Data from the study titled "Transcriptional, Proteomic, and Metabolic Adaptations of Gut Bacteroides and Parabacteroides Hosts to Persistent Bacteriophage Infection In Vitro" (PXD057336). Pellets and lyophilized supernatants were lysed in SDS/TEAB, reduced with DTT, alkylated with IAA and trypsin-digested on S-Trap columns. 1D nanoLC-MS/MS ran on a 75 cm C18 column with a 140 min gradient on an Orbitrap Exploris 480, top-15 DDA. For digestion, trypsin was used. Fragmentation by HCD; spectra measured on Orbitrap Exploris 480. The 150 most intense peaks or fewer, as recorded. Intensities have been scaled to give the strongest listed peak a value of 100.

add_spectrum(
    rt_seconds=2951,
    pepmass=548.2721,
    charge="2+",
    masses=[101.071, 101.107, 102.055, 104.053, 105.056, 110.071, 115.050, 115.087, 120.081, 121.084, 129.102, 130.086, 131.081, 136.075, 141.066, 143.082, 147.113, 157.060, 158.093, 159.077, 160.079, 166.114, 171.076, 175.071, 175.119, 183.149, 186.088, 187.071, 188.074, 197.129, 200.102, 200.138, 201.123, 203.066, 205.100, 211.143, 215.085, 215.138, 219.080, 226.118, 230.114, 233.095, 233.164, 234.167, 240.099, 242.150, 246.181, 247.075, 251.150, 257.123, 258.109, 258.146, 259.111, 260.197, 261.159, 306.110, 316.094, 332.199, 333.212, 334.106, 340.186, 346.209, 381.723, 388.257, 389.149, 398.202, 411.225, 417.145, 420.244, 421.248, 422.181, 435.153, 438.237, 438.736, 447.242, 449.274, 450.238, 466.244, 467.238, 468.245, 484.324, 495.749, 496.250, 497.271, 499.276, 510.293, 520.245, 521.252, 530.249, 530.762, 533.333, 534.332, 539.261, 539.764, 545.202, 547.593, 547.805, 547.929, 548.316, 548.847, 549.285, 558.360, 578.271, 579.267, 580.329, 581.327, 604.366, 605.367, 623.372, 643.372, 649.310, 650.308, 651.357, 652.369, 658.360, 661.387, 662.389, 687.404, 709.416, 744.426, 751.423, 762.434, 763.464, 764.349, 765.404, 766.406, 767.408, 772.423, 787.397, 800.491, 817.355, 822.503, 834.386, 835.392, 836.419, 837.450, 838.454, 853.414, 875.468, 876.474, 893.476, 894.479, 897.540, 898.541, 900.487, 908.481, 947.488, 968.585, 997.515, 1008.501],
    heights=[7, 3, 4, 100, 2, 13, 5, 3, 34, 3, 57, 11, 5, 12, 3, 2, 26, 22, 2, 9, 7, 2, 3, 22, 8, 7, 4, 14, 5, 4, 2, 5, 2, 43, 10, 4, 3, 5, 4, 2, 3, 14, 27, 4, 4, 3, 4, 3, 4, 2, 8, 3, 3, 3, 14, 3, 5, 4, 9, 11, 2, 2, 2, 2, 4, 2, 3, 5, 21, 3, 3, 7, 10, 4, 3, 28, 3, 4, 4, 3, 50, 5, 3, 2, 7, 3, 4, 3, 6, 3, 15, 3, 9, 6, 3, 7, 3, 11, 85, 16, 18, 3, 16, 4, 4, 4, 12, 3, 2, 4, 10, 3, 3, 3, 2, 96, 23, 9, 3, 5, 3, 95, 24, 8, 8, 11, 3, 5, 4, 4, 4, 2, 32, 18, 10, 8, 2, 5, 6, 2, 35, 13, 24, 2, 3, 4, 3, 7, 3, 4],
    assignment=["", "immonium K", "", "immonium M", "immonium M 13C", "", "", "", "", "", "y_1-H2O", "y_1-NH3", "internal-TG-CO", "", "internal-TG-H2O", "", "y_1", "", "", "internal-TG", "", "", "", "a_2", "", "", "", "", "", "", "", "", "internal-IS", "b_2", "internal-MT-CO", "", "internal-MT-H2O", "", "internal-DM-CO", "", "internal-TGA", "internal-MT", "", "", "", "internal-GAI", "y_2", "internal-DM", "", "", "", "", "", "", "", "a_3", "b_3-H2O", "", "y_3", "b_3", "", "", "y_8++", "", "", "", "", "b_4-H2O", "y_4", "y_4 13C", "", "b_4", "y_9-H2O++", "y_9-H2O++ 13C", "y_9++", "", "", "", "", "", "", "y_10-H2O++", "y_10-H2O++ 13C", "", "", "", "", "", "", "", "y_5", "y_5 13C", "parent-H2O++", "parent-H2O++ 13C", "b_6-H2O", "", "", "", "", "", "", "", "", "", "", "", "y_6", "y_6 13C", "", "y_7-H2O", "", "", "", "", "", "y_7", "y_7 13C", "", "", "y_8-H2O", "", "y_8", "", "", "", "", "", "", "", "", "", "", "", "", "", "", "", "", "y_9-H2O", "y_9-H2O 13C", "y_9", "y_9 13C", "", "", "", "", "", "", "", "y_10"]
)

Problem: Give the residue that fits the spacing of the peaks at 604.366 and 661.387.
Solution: The spacing of 57.021 matches glycine (G), whose residue mass is 57.021.

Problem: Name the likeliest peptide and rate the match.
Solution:
#1 SDMTGAISSVK - 0.99
Probable co-eluting peptide: FLANAGVC(+57.02)SR, charge 2, m/z 547.77; its peaks: 175.119 (y_1), 261.159 (b_2), 332.199 (b_3), 422.181 (y_3), 521.252 (y_4), 578.271 (y_5), 649.310 (y_6), 834.386 (y_8)